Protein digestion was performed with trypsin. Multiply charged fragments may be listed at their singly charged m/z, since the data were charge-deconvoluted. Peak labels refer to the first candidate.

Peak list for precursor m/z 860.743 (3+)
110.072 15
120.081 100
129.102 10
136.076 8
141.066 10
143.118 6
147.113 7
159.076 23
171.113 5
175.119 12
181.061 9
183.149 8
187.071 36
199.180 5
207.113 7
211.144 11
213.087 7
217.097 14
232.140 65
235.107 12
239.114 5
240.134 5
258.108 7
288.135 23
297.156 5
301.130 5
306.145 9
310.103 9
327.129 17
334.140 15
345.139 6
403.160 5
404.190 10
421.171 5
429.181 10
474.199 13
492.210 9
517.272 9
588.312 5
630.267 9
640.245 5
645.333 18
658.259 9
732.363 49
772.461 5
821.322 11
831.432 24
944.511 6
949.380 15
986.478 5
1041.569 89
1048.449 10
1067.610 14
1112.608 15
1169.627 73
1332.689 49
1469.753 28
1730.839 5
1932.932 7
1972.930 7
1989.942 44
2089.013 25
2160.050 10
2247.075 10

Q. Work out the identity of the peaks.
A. 175.12 = y1 +R; 232.14 = y2 +G; 404.19 = y4 +GD; 517.27 = y5 +L; 588.31 = y6 +A; 645.33 = y7 +G; 732.36 = y8 +S; 831.43 = y9 +V; 944.51 = y10 +L; 1041.57 = y11 +P; 1112.61 = y12 +A; 1169.63 = y13 +G; 1332.69 = y14 +Y; 1469.75 = y15 +H; 1730.84 = y17 +C[Carbamidomethyl]T; 1932.93 = y19 +TT; 1989.94 = y20 +G; 2089.01 = y21 +V; 2160.05 = y22 +A; 2247.08 = y23 +S; 187.07 = b2 +GE; 334.14 = b3 +F; 421.17 = b4 +S; 492.21 = b5 +A; 1972.93 = y20-NH3; 986.48 = y20-H2O++; 403.16 = b4-H2O; 474.20 = b5-H2O; 159.08 = a2; 306.15 = a3; 143.12 = internal AV-CO; 171.11 = internal AV; 183.15 = internal PL-CO; 207.11 = internal FS-CO; 211.14 = internal PL; 217.10 = internal FS-H2O; 235.11 = internal FS; 239.11 = internal TH; 301.13 = internal HY; 110.07 = H immonium; 120.08 = F immonium; 136.08 = Y immonium

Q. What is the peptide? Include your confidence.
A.
- GEFSAVGTTC[Carbamidomethyl]THYGAPLVSGALGDGR, 0.99